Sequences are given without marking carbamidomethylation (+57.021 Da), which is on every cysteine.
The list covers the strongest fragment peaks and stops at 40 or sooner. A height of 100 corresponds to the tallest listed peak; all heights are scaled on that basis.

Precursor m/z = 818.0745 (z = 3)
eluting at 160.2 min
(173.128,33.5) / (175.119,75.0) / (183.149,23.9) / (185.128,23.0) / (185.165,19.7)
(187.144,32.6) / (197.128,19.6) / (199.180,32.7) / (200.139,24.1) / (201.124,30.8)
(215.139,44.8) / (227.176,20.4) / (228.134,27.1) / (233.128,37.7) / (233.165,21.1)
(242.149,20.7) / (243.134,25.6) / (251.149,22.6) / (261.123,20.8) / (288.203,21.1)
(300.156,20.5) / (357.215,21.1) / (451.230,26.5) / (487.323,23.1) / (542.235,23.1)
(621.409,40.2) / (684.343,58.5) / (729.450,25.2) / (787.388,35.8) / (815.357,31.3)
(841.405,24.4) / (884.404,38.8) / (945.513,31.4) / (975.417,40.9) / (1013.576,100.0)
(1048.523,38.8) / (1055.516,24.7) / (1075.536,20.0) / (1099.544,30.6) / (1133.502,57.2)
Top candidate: IRDGNQMCWFTSNIEILQVK [0.60]; or another sequence or form [0.40]
Measured neutral mass: 2451.202 Da
Labelled peaks: {"y(3)-NH3": 357.215, "y(4)": 487.323, "b(6)": 684.343, "y(6)": 729.450, "b(8)": 975.417}

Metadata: Species: Schistosoma mansoni. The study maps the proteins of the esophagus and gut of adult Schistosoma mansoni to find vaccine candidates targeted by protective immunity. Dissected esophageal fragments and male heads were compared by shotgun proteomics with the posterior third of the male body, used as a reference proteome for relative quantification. Experimental condition: material: male head; time: adult, 45 days after mouse infection; sex: male. The protein sample was treated with trypsin for digestion.